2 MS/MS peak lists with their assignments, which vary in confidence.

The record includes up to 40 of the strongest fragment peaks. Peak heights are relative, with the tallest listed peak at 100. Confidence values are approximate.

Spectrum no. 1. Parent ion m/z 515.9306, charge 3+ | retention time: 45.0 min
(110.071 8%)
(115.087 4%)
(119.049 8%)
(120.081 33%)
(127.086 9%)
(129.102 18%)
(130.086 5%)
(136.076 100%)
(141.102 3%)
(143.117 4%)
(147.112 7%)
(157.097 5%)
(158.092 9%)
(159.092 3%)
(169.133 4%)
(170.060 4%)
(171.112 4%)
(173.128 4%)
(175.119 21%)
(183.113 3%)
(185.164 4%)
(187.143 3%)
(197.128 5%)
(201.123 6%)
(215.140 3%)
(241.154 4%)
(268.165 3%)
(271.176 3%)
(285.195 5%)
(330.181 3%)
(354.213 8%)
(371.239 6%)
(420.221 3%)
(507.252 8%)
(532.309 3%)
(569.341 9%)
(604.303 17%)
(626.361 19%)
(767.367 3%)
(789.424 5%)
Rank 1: (+43.01)-IKLSFM(+15.99)YPSSTGR 75% / IK(+43.01)LSFM(+15.99)YPSSTGR 15%
The doubt is over which residue is modified.
Annotated peaks, taking the likeliest candidate:
* 136.076 = imm(Y)
* 120.081 = imm(F)
* 175.119 = y1
* 129.102 = a1
* 604.303 = y6
* 158.092 = y1-NH3
* 507.252 = y5
* 201.123 = internal-LS
* 285.195 = b2
* 157.097 = b1
* 173.128 = internal-LS-CO
* 420.221 = y4
* 183.113 = internal-LS-H2O
* 268.165 = b2-NH3
* 767.367 = y7

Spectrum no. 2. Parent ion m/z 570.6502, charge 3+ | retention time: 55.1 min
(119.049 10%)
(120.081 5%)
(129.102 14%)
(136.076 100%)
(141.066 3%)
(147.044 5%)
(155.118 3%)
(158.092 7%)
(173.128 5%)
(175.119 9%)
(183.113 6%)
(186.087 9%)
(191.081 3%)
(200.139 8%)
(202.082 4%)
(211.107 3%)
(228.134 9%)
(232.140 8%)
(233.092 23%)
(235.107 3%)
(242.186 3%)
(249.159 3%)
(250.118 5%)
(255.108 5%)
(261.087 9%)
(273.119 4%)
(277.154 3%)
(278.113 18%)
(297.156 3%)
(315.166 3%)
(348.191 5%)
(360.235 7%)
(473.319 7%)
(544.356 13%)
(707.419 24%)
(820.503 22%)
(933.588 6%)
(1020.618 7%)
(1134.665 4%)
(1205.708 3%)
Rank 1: YNLNANSIIYALKGR 50% / YNLNANSILYALKGR 50%
Mass alone cannot separate the I and L versions.
Annotated peaks, taking the likeliest candidate:
* 136.076 = imm(Y)
* 707.419 = y6
* 820.503 = y7
* 278.113 = b2
* 544.356 = y5
* 186.087 = internal-NA
* 228.134 = internal-NL
* 261.087 = b2-NH3
* 175.119 = y1
* 232.140 = y2
* 200.139 = internal-NL-CO
* 158.092 = y1-NH3
* 360.235 = y3
* 1020.618 = y9
* 473.319 = y4
* 933.588 = y8
* 255.108 = internal-ANS-H2O
* 250.118 = a2
* 348.191 = internal-IYA
* 1134.665 = y10
* 202.082 = internal-NS
* 273.119 = internal-ANS
* 235.107 = internal-YA
* 249.159 = internal-IY-CO
* 297.156 = internal-NSI-H2O
* 277.154 = internal-IY
* 1205.708 = y11
* 242.186 = internal-LK
* 315.166 = internal-NSI

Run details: Digestion was done with trypsin. The peptide ions were fragmented by HCD.